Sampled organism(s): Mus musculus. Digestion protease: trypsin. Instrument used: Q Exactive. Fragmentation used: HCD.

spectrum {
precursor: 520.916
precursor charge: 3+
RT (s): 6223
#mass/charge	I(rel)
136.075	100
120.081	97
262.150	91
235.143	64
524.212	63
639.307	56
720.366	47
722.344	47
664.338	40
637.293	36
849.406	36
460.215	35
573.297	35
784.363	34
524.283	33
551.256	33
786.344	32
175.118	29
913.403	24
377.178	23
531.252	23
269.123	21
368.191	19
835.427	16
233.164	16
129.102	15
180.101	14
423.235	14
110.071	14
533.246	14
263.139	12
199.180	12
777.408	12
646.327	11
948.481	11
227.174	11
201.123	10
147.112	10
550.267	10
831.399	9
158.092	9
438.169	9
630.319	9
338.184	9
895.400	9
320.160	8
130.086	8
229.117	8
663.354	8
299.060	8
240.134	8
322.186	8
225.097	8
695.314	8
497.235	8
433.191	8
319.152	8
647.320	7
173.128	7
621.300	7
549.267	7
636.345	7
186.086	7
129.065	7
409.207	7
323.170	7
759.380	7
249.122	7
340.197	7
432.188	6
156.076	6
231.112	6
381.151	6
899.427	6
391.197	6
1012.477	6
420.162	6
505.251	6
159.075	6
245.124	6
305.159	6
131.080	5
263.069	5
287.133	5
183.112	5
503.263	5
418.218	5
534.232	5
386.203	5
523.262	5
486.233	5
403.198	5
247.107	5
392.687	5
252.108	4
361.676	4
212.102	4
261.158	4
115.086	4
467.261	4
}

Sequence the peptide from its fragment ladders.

The neutral mass is 1559.726 Da for the 3+ precursor at m/z 520.916.

The y-ion series, read from the C-terminus, with a start of 19.018 (water plus a proton):
y1 175.118: +156.100 = R
y2 262.150: +87.032 = S
y3 377.178: +115.028 = D
y4 524.212: +147.034 = M(+15.99)
y5 637.293: +113.081 = L/I
y6 784.363: +147.070 = F
y7 913.403: +129.040 = E
y8 1012.477: +99.074 = V
Last y -> MH+ (whole peptide): 548.26 = an unresolved gap

Series: b; read from: N-terminus; start: a proton (1.007):
b2 263.139: +262.132 = a gap that may be V + Y (this step gives no order)
b3 320.160: +57.021 = G
b4 391.197: +71.037 = A
b6 549.267: +158.070 = a gap that may be A + S, or G + T (this step gives no order)

Partial sequence: [gap 262.132]GA[gap 158.070]VEFLM(+15.99)DSR. Leu and Ile weigh the same, so both are written L.

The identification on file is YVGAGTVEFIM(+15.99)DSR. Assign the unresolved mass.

- YV: calculated 262.132, observed 262.132
- GT: calculated 158.069, observed 158.070
The peptide's calculated mass is 1559.729 Da.

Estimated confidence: 0.99
Peaks accounted for: 175.118: y1 +R | 262.150: y2 +S | 377.178: y3 +D | 524.212: y4 +M(+15.99) | 637.293: y5 +I | 319.152: y5^2 | 784.363: y6 +F | 392.687: y6^2 | 913.403: y7 +E | 1012.477: y8 +V | 621.300: y11^2 +AGT | 263.139: b2 +YV | 320.160: b3 +G | 391.197: b4 +A | 549.267: b6 +GT | 158.092: y1-NH3 | 460.215: y4-CH4SO | 573.297: y5-CH4SO | 720.366: y6-CH4SO | 849.406: y7-CH4SO | 895.400: y7-H2O | 948.481: y8-CH4SO | 531.252: b6-H2O | 630.319: b7-H2O | 235.143: a2 | 129.065: int GA | 131.080: int GT-CO | 159.075: int GT | 173.128: int TV-CO | 183.112: int TV-H2O | 186.086: int GAG | 201.123: int TV | 229.117: int VE | 233.164: int FI-CO | 261.158: int FI | 263.069: int M(+15.99)D | 287.133: int GAGT | 120.081: immonium F | 136.075: immonium Y